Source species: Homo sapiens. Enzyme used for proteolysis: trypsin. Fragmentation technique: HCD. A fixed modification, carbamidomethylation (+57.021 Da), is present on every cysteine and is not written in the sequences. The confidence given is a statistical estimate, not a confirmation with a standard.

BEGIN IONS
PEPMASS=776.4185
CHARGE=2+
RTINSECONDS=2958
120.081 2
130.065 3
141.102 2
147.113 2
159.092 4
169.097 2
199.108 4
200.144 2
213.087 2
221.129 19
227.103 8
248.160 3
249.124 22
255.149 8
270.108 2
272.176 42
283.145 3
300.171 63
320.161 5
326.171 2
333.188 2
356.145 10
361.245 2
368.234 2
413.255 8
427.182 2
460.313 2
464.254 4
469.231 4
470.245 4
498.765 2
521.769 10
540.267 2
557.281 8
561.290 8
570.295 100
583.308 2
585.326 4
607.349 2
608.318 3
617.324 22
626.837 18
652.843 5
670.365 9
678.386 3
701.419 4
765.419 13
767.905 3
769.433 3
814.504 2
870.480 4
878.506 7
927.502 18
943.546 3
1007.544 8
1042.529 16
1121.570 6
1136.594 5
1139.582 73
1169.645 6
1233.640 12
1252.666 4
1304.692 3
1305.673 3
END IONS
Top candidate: WLLPN(deam)GTVLSHASR (prob. 0.99)
Chemical formula: C70H110N20O20
Precursor mass error: +1.2 ppm
Intensity explained: 66%
Source protein: Leucine-rich repeat-containing protein 4 (LRRC4, Q9HBW1)
Labelled peaks: 159.092 [imm. W] | 213.087 [int PN(deam)] | 270.108 [int PN(deam)G] | 272.176 [a2] | 300.171 [b2] | 326.171 [int LPN(deam)] | 333.188 [y3] | 413.255 [b3] | 464.254 [y9^2] | 470.245 [y4] | 521.769 [y10^2] | 557.281 [y5] | 561.290 [y11-H2O^2] | 570.295 [y11^2] | 583.308 [int PN(deam)GTVL] | 626.837 [y12^2] | 670.365 [y6] | 767.905 [p-NH3^2] | 769.433 [y7] | 870.480 [y8] | 927.502 [y9] | 1042.529 [y10] | 1121.570 [y11-H2O] | 1139.582 [y11] | 1252.666 [y12]